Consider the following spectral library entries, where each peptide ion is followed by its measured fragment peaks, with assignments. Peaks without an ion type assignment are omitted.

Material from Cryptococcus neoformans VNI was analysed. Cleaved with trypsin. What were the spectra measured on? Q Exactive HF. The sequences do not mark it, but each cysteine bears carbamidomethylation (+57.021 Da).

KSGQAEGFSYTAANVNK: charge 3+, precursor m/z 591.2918
136.076 / 100 immonium Y;
616.342 / 49 y6;
129.103 / 48 y1-H2O;
545.305 / 48 y5;
120.081 / 47 immonium F;
717.390 / 37 y7;
261.156 / 21 y2;
74.061 / 21 y1^2;
147.113 / 18 y1;
474.267 / 16 y4;
84.082 / 15 immonium K-NH3;
223.108 / 13 int(SY-CO);
101.072 / 13 immonium Q;
658.317 / 12 b7;
173.092 / 9 int(TA);
60.045 / 9 immonium S;
601.294 / 8 b6;
177.103 / 8 int(GF-CO);
892.413 / 8 b9;
360.225 / 8 y3;
265.118 / 8 int(YT);
359.198 / 7 y7^2;
72.082 / 6 immonium V;
84.045 / 6 immonium E-H2O;
145.097 / 6 int(TA-CO);
344.157 / 6 int(SGQA);
472.252 / 6 b5;
273.120 / 6 int(SGQ);
205.098 / 5 int(GF);
130.087 / 5 y1-NH3;
334.141 / 5 int(EGF);
201.087 / 5 int(AE);
102.056 / 5 immonium E;
237.123 / 5 int(YT-CO);
244.130 / 5 y2-NH3;
186.087 / 5 int(GQ);
145.061 / 4 int(SG);
251.103 / 4 int(SY);
805.387 / 4 b8;
475.240 / 4 y9-H2O^2;
401.215 / 4 b4;
874.408 / 4 b9-H2O;
519.241 / 4 b10-H2O^2;
880.448 / 3 y8;
446.713 / 3 b9^2
Probability correct: 0.99

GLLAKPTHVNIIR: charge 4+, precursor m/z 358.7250
86.097 / 100 immonium L/I;
143.118 / 57 a2;
199.180 / 18 int(LL-CO);
475.282 / 14 y8^2;
171.113 / 10 b2;
157.133 / 9 int(LA-CO);
515.329 / 8 y4;
72.081 / 7 immonium V;
84.081 / 7 immonium K-NH3;
421.262 / 6 y11^3;
70.066 / 6 immonium P;
200.139 / 6 int(AK);
185.128 / 5 int(LA);
539.329 / 5 y9^2;
175.119 / 4 y1;
227.175 / 4 int(LL);
376.231 / 4 y6^2;
614.398 / 3 y5;
110.072 / 3 immonium H;
574.847 / 3 y10^2;
401.287 / 2 y3;
288.203 / 2 y2;
426.755 / 2 y7^2;
199.107 / 1 int(PT);
751.455 / 1 y6
Probability correct: 0.99

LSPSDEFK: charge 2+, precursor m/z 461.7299
86.097 / 100 immonium L/I;
361.671 / 49 y6^2;
201.124 / 41 b2;
173.129 / 39 a2;
129.102 / 32 y1-H2O;
70.066 / 30 immonium P;
722.335 / 27 y6;
84.081 / 22 immonium K-NH3;
147.113 / 12 y1;
429.161 / 7 int(PSDE);
294.181 / 7 y2;
625.284 / 6 y5;
130.086 / 6 y1-NH3;
120.081 / 6 immonium F;
84.045 / 3 immonium E-H2O;
185.092 / 3 int(SP);
157.097 / 3 int(SP-CO);
809.370 / 3 y7;
102.056 / 3 immonium E;
576.231 / 2 int(PSDEF);
538.254 / 2 y4;
88.040 / 2 immonium D;
300.119 / 2 int(PSD);
60.045 / 2 immonium S;
405.187 / 2 y7^2;
101.108 / 2 immonium K
Probability correct: 0.99